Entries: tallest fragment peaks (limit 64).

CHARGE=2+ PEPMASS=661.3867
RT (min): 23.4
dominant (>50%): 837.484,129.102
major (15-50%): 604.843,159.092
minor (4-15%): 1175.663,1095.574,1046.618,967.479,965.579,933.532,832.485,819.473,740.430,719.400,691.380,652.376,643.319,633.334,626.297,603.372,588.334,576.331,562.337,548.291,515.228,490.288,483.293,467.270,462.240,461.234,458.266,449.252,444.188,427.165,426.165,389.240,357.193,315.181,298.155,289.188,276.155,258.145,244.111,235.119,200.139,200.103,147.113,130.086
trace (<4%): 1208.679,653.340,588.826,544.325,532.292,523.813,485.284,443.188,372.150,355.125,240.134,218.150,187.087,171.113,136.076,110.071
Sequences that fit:
- LGWKPHITLEK (99%)
Modified residues: none | Formula: C63H100N16O15 | Mass error: +2.6 ppm | Share of listed intensity explained: 76% | Backbone bonds with an ion: 10 of 10 | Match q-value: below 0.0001 | From protein: UDP-glucuronate decarboxylase (Amuc_1726, B2UMI8) | Location: 287-297 | Taxon: Akkermansia muciniphila | Residues the ladder does not order: none
Peak assignments: y7 at 837.484 | y1-H2O at 129.102 | imm(W) at 159.092 | y10(2+) at 604.843 | y1 at 147.113 | y4 at 490.288 | y8 at 965.579 | internal-WK at 315.181 | b3 at 357.193 | internal-PHITLE at 691.380 | b8(2+) at 467.270 | y2 at 276.155 | y8(2+) at 483.293 | b7 at 832.485 | b10 at 1175.663 | y7-H2O at 819.473 | y2-H2O at 258.145 | y1-NH3 at 130.086 | y6 at 740.430 | y5 at 603.372 | internal-PH at 235.119 | b6 at 719.400 | b10(2+) at 588.334 | b9 at 1046.618 | y3 at 389.240 | b8 at 933.532 | internal-PHITL at 562.337 | b8-H2O(2+) at 458.266 | y9(2+) at 576.331 | prec-H2O(2+) at 652.376 | internal-GW at 244.111 | internal-PHIT at 449.252 | b4 at 485.284 | y10 at 1208.679 | imm(H) at 110.071 | b2 at 171.113 | b9(2+) at 523.813

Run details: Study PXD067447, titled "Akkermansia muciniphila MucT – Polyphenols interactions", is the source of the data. This sample is of Akkermansia muciniphila ATCC BAA-835 origin. Sample conditions: strain: MucT (ATCC BAA-835); material: cells; medium: basal medium; treatment: vehicle control; time: 12 h. enzyme=trypsin. Precursors were fragmented using HCD; instrument: Orbitrap Exploris 480.